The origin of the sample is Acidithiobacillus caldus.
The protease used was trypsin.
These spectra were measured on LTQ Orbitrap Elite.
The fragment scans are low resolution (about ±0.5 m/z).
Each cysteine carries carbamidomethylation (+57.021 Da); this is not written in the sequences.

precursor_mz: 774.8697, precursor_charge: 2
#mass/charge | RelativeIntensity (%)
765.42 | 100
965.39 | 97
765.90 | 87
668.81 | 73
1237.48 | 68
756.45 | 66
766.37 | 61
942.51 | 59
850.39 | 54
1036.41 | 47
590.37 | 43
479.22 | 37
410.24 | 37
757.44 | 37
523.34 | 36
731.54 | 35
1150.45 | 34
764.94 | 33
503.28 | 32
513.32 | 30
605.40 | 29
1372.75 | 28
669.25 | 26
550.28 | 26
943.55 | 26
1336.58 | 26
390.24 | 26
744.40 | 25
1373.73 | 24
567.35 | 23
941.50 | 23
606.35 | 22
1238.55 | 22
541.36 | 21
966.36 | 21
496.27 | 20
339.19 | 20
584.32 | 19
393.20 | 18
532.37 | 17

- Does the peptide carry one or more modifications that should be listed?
  Modifications to report: none.

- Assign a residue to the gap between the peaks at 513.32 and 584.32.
  The separation is 71.00, consistent with alanine (A) at residue mass 71.04.

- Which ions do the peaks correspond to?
  479.22 [y4]; 550.28 [y5 +A]; 850.39 [y8 +GNE]; 965.39 [y9 +D]; 1036.41 [y10 +A]; 1150.45 [y11 +N]; 1237.48 [y12 +S]; 1336.58 [y13 +V]; 668.81 [y13^2+]; 513.32 [b5]; 584.32 [b6 +A]; 756.45 [b8 +DG]; 496.27 [b5-17]; 567.35 [b6-17]; 765.90 [precursor-18^2+]; 757.44 [b8 isotope]; 966.36 [y9 isotope]; 1238.55 [y12 isotope]

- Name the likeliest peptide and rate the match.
  * LVVSNADGNEASNMK 0.99

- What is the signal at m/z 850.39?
  m/z 850.39: y8, the last 8 residues (GNEASNMK), charge 1+.

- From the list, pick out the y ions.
  y4, y5, y8, y9, y10, y11, y12 and y13.

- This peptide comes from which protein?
  Transketolase (BAE27_14065, A0A1E7YJG0), residues 411 to 425; number of other genes with the same peptide: 1.